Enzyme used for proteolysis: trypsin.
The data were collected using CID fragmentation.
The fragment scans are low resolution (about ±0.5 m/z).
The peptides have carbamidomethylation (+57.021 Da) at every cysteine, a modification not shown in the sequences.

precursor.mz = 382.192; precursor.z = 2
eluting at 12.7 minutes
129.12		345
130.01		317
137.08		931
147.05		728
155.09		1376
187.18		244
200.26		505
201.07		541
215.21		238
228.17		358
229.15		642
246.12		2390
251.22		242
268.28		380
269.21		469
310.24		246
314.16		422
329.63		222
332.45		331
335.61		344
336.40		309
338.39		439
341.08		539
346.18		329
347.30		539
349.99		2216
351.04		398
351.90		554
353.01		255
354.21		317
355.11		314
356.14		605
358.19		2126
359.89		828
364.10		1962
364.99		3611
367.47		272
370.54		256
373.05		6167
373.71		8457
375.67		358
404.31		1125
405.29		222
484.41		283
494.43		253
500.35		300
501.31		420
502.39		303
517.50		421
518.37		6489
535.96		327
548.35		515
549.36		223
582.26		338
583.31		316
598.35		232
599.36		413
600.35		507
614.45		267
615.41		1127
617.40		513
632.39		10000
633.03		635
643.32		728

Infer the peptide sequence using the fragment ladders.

Neutral precursor mass: 762.369 Da, from m/z 382.192 at charge 2+.

y ladder from the C-terminus, baseline water + proton = 19.018:
y1 147.05: +128.03 = K/Q
y3 347.30: +200.25 = a gap (could be A + E, or L/I + S, or T + V, in either order)
y4 404.31: +57.01 = G
y5 518.37: +114.06 = N
y6 632.39: +114.02 = N
MH+ - last y ion: 130.99 = M

b ions in order from the N-terminus, measured from a proton (1.007):
b 359.89: +358.88 = a stretch of undetermined residues
b 617.40: +257.51 = a gap (could be A + W, or C(+57.02) + P, or E + K/Q, or R + T, in either order)
Remaining mass between the last b ion and MH+ - H2O: 127.97 = K/Q

What the steps support is MNNG<gap 200.25>(K/Q); they leave the rest open.

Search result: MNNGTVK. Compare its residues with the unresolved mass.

TV weighs 200.116, for the gap of 200.25.
Total: 762.369 Da calculated, 762.369 Da from the precursor.

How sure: 98%
Labelled peaks:
- y1, 147.05
- b2 or y2, 246.12
- y3, 347.30
- b3, 359.89
- parent-H2O++, 373.05
- y4, 404.31
- y4 13C, 405.29
- y5, 518.37
- b6-H2O, 599.36
- b6-NH3, 600.35
- y6-NH3, 615.41
- b6, 617.40
- y6, 632.39